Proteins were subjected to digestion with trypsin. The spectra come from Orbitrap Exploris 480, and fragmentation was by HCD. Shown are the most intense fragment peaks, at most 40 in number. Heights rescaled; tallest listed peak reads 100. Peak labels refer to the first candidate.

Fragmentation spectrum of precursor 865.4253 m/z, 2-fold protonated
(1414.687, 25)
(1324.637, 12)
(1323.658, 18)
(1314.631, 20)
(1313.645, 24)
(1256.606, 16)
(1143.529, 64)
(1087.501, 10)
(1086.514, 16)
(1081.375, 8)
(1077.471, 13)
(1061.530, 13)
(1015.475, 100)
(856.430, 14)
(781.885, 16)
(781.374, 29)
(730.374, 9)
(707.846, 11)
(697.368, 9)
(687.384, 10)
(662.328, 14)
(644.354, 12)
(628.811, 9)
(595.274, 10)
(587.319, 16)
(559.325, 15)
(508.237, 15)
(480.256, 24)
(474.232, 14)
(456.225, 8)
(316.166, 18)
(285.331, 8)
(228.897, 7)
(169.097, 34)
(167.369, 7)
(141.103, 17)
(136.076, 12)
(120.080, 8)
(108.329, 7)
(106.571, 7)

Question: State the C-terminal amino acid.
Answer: Arginine, written R.

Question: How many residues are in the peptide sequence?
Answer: 16 amino acid residues.

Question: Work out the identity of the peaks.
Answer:
mz,ion
480.26,y4
595.27,y5 +D
781.37,y6 +W
1015.48,y8 +PH
508.24,y8(2+)
1086.51,y9 +A
1143.53,y10 +G
1256.61,y11 +L
628.81,y11(2+)
1313.65,y12 +G
1414.69,y13 +T
707.85,y13(2+)
169.10,b2 +PA
316.17,b3 +F
474.23,b5 +TG
587.32,b6 +L
456.23,b5-H2O
697.37,b8-H2O
141.10,a2
559.33,a6
856.43,prec-H2O(2+)
120.08,imm. F
136.08,imm. Y

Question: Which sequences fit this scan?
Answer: PAFTGLGAPHWDAYAR
Confidence in the match: 99%
Other contenders: -

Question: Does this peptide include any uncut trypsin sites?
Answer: No site was missed.

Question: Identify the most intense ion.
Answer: The ion y8 gives the peak at m/z 1015.475; it corresponds to the last 8 residues (PHWDAYAR), charge 1+.

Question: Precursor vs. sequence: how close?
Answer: The computed m/z is 865.4259; the error is therefore -0.7 ppm.